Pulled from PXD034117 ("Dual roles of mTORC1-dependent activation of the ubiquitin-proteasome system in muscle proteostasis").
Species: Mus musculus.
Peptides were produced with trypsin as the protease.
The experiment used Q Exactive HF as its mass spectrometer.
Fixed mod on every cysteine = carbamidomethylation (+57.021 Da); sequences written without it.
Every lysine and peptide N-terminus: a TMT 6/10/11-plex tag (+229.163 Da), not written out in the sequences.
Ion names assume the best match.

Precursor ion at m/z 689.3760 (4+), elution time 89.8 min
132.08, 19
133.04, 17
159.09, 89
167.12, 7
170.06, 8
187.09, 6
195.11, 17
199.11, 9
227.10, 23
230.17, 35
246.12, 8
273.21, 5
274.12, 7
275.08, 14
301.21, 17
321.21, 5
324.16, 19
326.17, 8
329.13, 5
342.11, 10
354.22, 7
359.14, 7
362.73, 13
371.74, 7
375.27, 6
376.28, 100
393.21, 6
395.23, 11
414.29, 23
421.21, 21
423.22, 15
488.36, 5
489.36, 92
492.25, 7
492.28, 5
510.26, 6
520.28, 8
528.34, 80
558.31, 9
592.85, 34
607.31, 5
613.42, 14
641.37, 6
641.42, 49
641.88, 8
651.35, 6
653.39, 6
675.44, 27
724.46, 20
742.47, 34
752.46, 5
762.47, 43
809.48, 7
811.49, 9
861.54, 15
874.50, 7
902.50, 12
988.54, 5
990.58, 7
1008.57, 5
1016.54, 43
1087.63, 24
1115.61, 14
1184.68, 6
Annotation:
376.28 → y1
489.36 → y2
675.44 → y3
762.47 → y4
861.54 → y5
990.58 → y6
1087.63 → y7
1184.68 → y8
592.85 → y8^2
641.37 → y9^2
301.21 → b1
414.29 → b2
528.34 → b3
641.42 → b4
742.47 → b5
902.50 → b6
1016.54 → b7
1115.61 → b8
724.46 → b5-H2O
273.21 → a1
613.42 → a4
874.50 → a6
988.54 → a7
167.12 → PP-CO internal
195.11 → PP internal
199.11 → PE-CO internal
227.10 → PE internal
246.12 → SW-CO internal
274.12 → SW internal
275.08 → CN internal
324.16 → PPE internal
326.17 → PEV internal
359.14 → WGD internal
421.21 → PPPE internal
423.22 → PPEV internal
510.26 → PPEVS internal
520.28 → PPPEV internal
607.31 → PPPEVS internal
133.04 → Imm-C(cam)
159.09 → Imm-W
230.17 → intact tag
641.88 → y9^2 iso1
What it could be:
- ALNLTCNVWGDPPPEVSWLK, probability 99%
Molecular formula: C121[13C]8H198N28[15N]2O34S | Calculated mass: 2753.4617 Da | Matched intensity: 86% | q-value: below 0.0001 | Protein: Myomesin-1 (Myom1, Q62234) | Species: Mus musculus | Observed mass: 2753.475 Da